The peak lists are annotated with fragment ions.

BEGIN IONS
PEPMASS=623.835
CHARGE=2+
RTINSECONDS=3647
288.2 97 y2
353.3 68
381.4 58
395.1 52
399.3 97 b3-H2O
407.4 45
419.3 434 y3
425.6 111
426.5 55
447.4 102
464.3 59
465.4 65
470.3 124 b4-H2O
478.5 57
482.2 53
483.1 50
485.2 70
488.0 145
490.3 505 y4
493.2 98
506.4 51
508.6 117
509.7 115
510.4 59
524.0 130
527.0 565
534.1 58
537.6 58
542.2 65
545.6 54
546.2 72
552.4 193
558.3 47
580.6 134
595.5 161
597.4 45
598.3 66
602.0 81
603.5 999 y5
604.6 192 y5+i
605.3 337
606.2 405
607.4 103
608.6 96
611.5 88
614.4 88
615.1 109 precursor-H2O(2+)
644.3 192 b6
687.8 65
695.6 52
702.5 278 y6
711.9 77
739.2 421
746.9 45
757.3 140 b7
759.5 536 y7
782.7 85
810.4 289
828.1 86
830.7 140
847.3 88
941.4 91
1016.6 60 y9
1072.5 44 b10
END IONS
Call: ETWAGVLAMLR
Reliability: high, 99%
PTMs: none
Calculated mass: 1245.6540 Da
Intensity explained: 40%
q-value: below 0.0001
Measured neutral mass: 1245.655 Da
Order taken from the database: E1-T2, W3-A4

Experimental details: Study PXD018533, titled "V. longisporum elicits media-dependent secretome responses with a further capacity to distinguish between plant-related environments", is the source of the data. Origin (species): Verticillium longisporum. Recorded for this sample: strain: Vl43; material: culture supernatant (exoproteome); medium: simulated xylem medium; time: 4 days in test medium after 4 days pre-culture. Protease used: trypsin. Acquisition: CID on LTQ Orbitrap Velos. Fragment m/z values are accurate only to about 0.5.